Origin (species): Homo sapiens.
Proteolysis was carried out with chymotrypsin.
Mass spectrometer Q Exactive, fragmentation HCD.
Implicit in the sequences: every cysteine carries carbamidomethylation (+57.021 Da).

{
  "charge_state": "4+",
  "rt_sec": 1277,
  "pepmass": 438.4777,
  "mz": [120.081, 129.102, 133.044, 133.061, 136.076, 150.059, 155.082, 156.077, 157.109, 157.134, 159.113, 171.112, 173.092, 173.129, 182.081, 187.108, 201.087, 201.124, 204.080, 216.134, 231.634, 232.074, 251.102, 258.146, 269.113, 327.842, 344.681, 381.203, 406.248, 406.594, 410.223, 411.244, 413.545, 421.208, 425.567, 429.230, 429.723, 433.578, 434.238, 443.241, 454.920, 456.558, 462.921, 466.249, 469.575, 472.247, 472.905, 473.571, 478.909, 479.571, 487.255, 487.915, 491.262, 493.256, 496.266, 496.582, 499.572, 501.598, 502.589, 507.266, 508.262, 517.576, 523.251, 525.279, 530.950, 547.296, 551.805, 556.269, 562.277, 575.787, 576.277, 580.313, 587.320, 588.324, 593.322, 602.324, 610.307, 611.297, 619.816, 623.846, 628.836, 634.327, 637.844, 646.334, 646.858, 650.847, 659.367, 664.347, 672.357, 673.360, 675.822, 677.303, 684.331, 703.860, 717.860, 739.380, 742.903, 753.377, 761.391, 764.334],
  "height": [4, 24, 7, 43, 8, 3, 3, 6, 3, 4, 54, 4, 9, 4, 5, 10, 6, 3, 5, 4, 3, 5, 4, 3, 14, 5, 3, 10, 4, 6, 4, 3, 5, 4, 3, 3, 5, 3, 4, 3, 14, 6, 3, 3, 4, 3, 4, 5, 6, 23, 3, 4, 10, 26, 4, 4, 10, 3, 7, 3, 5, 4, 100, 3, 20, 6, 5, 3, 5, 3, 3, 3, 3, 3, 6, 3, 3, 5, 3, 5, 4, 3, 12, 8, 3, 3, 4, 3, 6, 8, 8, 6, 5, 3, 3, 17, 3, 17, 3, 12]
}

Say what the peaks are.
y1 +N	133.061
y13^2	703.860
y13^3	469.575
b6	576.277
b10^2	551.805
b11^2 +T	602.324
b12^2 +A	637.844
b12^3	425.567
b13^2 +C	717.860
b13^3	478.909
b14^2 +A	753.377
b14^3	502.589
y9-NH3^2	523.251
b11-H2O^2	593.322
b12-H2O^2	628.836
internal GSI	258.146
immonium C(cam)	133.044

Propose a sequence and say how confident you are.
* RTSSGSIREKTACAIN, probability 0.99

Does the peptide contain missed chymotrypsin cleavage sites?
The peptide contains none.

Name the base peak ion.
You are looking at y9-NH3^2 at m/z 523.251, which corresponds to the last 9 residues (REKTACAIN), charge 2+ after loss of ammonia.

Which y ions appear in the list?
y1 and y13.

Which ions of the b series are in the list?
b6, b10, b11, b12, b13 and b14.